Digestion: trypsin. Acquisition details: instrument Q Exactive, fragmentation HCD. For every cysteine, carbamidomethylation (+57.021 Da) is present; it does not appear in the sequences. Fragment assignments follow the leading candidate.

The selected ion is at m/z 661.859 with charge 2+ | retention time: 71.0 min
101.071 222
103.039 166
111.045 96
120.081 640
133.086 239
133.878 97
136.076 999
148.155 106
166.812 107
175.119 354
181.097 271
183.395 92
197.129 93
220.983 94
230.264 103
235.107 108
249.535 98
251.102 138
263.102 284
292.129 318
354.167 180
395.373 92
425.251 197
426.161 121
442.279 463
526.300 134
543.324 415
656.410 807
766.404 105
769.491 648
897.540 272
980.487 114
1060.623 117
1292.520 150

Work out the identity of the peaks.
101.071 immonium Q, 120.081 immonium F, 136.076 immonium Y, 175.119 y1, 235.107 a2, 263.102 b2, 292.129 int. YQ, 425.251 y4-NH3, 426.161 b3, 442.279 y4, 526.300 y5-NH3, 543.324 y5, 656.410 y6, 769.491 y7, 897.540 y8, 1060.623 y9

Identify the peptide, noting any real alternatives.
FDYQLLTPGLR
Assignment confidence: near certain